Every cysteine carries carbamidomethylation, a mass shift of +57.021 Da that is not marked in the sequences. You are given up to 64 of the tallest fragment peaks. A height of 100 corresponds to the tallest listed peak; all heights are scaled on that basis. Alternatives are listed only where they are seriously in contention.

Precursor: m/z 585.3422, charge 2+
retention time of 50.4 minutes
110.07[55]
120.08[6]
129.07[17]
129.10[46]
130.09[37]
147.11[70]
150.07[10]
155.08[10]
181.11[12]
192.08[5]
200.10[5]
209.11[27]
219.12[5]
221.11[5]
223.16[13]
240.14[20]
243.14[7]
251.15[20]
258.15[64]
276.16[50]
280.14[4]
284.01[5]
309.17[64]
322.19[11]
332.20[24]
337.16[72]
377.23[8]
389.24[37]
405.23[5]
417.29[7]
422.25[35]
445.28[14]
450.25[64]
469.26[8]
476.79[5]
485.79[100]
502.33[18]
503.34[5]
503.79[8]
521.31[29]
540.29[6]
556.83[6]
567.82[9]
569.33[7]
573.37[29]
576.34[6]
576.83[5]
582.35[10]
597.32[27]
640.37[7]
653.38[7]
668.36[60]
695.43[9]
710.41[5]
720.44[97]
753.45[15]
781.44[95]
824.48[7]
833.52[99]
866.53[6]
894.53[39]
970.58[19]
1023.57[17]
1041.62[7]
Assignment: GAAHLFALLEK
Confidence in the match: 0.99
Modified residues: none | Mass error: +8.0 ppm | Share of listed intensity explained: 91% | Cleavages seen: 10 of 10 | Precursor neutral mass: 1168.670 Da | Order taken from the database: none
Marked peaks: 147.11 [y1+]; 276.16 [y2+]; 389.24 [y3+]; 502.33 [y4+]; 573.37 [y5+]; 720.44 [y6+]; 833.52 [y7+]; 970.58 [y8+]; 485.79 [y8++]; 1041.62 [y9+]; 521.31 [y9++]; 556.83 [y10++]; 129.07 [b2+]; 200.10 [b3+]; 337.16 [b4+]; 450.25 [b5+]; 597.32 [b6+]; 668.36 [b7+]; 781.44 [b8+]; 894.53 [b9+]; 1023.57 [b10+]; 129.10 [y1-H2O+]; 130.09 [y1-NH3+]; 258.15 [y2-H2O+]; 476.79 [y8-H2O++]; 309.17 [a4+]; 422.25 [a5+]; 569.33 [a6+]; 753.45 [a8+]; 866.53 [a9+]; 576.34 [p-H2O++]; 576.83 [p-NH3++]; 181.11 [AH-CO internal]; 209.11 [AH internal]; 219.12 [FA internal]; 223.16 [HL-CO internal]; 243.14 [LE internal]; 251.15 [HL internal]; 280.14 [AAH internal]; 322.19 [AHL internal]; 332.20 [LFA internal]; 445.28 [LFAL internal]; 469.26 [AHLF internal]; 110.07 [imm. H]; 120.08 [imm. F]

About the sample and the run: The sample analysed here came from Homo sapiens. Fragmentation method: HCD.